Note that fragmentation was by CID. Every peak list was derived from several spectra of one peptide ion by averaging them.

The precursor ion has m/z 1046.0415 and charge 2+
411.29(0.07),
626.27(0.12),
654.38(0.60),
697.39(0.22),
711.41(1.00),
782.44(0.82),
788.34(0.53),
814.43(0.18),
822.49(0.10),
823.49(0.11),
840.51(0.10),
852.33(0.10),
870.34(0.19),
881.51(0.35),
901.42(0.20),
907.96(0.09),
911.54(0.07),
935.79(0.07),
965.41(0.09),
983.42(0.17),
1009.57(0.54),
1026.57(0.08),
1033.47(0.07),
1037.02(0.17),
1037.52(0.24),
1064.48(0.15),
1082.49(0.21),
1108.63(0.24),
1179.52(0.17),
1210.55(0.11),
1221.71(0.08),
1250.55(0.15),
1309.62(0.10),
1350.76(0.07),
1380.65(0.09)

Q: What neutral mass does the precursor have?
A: Neutral mass = 2 × (m/z − 1.00728) = 2090.068 Da.

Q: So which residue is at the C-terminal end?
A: Residue: arginine (R).

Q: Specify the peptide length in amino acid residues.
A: 19 residues in total.

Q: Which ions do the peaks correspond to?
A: {"626.27": "b5", "654.38": "y6", "711.41": "y7", "782.44": "y8", "852.33": "b7-H2O", "870.34": "b7", "881.51": "y9", "907.96": "y17++", "965.41": "b8-H2O", "983.42": "b8", "1009.57": "y10", "1037.02": "precursor-H2O++", "1037.52": "precursor-NH3++", "1064.48": "b9-H2O", "1082.49": "b9", "1108.63": "y11", "1210.55": "b10", "1221.71": "y12", "1309.62": "b11", "1350.76": "y13", "1380.65": "b12"}

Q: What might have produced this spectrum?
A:
1. YLSFDDELVQVAGPPTIAR (prob. 99%)